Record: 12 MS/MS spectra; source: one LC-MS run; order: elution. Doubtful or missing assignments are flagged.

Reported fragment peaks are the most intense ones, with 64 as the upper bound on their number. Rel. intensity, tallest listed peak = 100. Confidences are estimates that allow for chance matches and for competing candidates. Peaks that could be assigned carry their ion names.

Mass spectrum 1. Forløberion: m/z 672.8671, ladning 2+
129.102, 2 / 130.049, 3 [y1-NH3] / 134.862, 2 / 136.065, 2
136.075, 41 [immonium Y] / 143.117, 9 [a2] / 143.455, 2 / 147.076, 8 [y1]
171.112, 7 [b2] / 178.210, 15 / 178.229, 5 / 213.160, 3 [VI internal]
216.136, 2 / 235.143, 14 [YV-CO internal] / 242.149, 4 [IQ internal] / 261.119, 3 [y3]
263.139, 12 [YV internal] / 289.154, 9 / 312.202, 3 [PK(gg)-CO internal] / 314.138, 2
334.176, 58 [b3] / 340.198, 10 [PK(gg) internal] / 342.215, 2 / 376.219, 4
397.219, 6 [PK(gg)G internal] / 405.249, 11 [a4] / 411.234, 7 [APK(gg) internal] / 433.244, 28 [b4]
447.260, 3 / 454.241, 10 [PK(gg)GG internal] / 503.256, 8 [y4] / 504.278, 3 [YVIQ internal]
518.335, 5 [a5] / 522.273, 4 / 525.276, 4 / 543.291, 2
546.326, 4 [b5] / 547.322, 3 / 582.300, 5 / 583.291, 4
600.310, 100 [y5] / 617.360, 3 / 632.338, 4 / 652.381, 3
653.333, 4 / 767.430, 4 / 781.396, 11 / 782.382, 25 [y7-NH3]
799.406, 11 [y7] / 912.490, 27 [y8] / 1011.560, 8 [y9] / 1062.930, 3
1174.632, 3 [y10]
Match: GIYVIQAPK(gg)GGQ (prob. 99%)
Molecular formula: C60H97N17O18
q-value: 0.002
Observed mass: 1343.720 Da

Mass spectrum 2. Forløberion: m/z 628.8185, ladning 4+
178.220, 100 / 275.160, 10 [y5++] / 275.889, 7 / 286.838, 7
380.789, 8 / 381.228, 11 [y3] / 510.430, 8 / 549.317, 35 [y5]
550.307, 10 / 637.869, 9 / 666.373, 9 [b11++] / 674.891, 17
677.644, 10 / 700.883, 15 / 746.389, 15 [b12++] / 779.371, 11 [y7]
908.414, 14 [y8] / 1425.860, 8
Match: LK(gg)TLHPLLEDGC(cam)IEDDPAPHK (prob. 90%)
Molecular formula: C109H174N30O36S
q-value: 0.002
Observed mass: 2511.245 Da

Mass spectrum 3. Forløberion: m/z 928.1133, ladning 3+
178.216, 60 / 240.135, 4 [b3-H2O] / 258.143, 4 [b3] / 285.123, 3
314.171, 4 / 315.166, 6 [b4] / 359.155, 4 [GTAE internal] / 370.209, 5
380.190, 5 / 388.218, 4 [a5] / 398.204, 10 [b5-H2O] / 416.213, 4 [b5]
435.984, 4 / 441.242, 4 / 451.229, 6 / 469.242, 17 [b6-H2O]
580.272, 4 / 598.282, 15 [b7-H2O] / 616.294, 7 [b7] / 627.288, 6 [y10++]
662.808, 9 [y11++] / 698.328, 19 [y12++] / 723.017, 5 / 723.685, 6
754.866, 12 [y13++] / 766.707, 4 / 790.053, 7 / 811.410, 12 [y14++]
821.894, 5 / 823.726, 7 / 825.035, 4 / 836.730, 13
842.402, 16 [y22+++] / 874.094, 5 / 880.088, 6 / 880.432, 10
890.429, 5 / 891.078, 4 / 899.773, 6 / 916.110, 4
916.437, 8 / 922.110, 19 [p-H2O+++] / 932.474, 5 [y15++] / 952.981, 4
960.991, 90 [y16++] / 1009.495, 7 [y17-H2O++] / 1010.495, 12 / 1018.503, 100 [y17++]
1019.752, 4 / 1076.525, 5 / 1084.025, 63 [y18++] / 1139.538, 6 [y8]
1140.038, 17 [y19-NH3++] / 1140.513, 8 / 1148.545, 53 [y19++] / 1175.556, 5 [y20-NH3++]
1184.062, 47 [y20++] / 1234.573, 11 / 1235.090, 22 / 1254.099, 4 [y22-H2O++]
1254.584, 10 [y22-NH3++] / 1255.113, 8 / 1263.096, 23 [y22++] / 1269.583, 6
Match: SGLGTAEMN(deam)GK(gg)LIAAGGYNREEC(cam)LR (prob. 90%)
Molecular formula: C114H188N36O41S2
Observed mass: 2781.318 Da

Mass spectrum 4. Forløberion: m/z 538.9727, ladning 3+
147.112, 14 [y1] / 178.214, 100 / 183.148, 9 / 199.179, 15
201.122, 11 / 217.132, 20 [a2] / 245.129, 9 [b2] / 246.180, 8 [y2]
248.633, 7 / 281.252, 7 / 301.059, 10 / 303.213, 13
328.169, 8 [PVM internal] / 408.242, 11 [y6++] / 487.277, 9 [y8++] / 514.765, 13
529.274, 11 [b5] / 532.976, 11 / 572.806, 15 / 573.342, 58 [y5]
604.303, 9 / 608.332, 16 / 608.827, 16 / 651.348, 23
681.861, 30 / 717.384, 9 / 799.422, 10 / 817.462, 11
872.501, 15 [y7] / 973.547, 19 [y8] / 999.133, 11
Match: PFLNGLTGK(gg)PVMVK (prob. 99%)
Molecular formula: C74H123N19O19S
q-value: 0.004
Observed mass: 1613.896 Da

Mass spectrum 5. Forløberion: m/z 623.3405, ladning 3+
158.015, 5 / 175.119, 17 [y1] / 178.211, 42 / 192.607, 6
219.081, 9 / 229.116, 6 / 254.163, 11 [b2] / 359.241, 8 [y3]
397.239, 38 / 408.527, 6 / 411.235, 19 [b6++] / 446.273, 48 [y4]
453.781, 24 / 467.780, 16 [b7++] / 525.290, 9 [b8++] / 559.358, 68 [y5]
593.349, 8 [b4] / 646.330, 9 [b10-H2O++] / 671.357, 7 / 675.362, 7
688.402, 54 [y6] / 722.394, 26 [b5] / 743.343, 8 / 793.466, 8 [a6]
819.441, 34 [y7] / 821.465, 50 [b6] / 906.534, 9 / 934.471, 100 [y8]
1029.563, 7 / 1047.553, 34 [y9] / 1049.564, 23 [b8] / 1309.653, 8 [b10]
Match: RPPK(gg)EVIDMELSALR (prob. 99%)
Molecular formula: C80H138N24O25S
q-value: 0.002
Observed mass: 1867.000 Da

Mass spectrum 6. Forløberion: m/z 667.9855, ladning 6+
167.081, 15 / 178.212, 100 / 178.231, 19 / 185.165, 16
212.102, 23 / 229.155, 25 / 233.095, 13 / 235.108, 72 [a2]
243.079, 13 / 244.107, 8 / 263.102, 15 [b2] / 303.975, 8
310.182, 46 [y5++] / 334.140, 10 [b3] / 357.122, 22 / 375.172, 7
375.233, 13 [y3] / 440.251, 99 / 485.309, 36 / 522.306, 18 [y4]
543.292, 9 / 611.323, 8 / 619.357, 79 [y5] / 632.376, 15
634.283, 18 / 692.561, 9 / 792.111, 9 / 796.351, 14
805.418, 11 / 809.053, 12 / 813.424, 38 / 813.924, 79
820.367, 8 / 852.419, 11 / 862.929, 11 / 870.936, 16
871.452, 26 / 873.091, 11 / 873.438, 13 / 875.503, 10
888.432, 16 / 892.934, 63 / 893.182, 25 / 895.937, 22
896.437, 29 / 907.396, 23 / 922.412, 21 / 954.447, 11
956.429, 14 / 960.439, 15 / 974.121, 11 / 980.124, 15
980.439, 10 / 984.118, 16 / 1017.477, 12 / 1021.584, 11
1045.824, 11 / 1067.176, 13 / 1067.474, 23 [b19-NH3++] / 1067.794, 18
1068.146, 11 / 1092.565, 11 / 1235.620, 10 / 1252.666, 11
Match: DFATPSLHTSDQSPGK(gg)HMVTM(ox)DGVREEDLAPFSLR picked at isotope +1 (prob. 30%); else DFATPSLHTSDQSPGK(gg)HM(ox)VTMDGVREEDLAPFSLR picked at isotope +1 (prob. 20%)
Too few site-determining ions to place the modification firmly.
Observed mass: 4001.869 Da (M+1 peak)

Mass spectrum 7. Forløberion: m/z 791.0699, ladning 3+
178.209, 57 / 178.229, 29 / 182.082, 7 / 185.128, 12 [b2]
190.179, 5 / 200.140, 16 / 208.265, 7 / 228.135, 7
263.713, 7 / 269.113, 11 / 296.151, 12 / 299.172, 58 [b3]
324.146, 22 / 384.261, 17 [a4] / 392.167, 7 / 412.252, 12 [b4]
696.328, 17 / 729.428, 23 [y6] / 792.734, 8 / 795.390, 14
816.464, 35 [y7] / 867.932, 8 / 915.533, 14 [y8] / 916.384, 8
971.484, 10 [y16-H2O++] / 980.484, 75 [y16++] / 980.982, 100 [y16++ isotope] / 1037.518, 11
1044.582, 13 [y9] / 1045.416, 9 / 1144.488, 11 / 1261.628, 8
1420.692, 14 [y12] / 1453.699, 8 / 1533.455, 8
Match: LANLPEAK(gg)C(cam)SEEVSPMQLIK (prob. 90%)
Molecular formula: C101H171N27O34S2
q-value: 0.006
Observed mass: 2370.188 Da

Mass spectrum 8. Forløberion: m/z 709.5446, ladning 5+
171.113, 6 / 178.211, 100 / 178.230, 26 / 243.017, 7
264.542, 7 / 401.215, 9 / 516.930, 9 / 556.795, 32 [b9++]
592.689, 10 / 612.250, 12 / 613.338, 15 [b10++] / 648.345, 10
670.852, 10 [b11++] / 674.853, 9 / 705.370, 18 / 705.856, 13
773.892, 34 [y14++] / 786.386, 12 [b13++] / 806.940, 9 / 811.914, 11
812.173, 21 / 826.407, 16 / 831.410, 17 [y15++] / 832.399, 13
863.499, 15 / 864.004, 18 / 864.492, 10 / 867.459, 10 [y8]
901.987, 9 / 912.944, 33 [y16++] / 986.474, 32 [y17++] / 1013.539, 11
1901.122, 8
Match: LK(gg)YQHTGAVLDC(cam)AFYDPTHAWSGGLDHQLK picked at isotope +1 (prob. 90%)
Molecular formula: C159H232N44O47S
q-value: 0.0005
Observed mass: 3542.687 Da (M+1 peak)

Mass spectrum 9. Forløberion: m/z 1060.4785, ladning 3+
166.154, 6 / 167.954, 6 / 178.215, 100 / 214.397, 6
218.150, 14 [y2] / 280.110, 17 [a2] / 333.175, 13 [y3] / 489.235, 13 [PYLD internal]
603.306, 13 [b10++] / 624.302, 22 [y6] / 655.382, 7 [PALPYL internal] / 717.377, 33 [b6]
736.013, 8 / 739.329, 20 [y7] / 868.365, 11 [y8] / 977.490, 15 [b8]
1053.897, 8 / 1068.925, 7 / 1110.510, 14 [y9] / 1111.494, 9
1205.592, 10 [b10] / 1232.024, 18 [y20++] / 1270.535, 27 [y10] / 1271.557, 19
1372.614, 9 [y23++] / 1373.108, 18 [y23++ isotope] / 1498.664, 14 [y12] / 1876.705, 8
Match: C(cam)FKPALPYLDVDMMDIC(cam)K(gg)EN(deam)GAYDAK (prob. 90%)
Molecular formula: C138H211N33O45S4
Observed mass: 3178.414 Da

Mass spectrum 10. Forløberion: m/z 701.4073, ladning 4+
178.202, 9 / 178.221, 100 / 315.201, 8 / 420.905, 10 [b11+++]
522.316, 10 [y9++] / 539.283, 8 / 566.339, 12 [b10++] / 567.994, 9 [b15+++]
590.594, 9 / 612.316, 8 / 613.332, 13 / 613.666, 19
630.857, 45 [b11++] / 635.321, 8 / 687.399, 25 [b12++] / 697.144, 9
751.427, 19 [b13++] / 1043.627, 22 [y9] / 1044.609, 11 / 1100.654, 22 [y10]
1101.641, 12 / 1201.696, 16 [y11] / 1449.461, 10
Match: IK(gg)AIVHAVGQELQVTGPFNLQLIAK picked at isotope +1 (prob. 90%)
Molecular formula: C128H213N35O35
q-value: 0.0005
Observed mass: 2801.600 Da (M+1 peak)

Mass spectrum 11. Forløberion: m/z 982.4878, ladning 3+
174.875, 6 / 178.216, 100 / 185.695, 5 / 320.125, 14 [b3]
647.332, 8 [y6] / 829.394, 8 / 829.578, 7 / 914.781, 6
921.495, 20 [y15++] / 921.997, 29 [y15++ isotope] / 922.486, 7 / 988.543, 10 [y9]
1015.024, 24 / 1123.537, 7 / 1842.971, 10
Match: GDFVTSFYWPWQTK(gg)VILDGNSLEK picked at isotope +1 (prob. 55%)
Observed mass: 2944.442 Da (M+1 peak)

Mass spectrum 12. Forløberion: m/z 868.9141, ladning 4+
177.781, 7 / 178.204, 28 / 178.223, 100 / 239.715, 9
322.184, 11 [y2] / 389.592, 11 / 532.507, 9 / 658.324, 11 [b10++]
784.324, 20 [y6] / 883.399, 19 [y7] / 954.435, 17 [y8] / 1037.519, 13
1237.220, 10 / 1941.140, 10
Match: KK(gg)MDLIDLEDETIDAEVMNSLAVTMDDFR picked at isotope +1 (prob. 35%); else K(gg)KMDLIDLEDETIDAEVMNSLAVTMDDFR picked at isotope +1 (prob. 25%)
Too few site-determining ions to place the modification firmly.
Observed mass: 3471.627 Da (M+1 peak)

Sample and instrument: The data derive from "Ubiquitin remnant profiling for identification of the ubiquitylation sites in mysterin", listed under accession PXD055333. The sample material stems from Homo sapiens. The study maps ubiquitylation sites in the ubiquitin ligase mysterin by ubiquitin remnant (K-ε-GG) profiling. HEK293T cells transiently expressed FLAG-tagged wild-type mysterin or its RING finger, RZ finger, ATPase, or combined mutants, or an empty mock control, each in duplicate. Experimental condition: strain: HEK293T; material: cells; genotype: mysterin wild type overexpression; extract: K-ε-GG ubiquitin remnant peptide enrichment. Protein cleavage by trypsin. MS instrument: Orbitrap Fusion Lumos | fragmentation: HCD.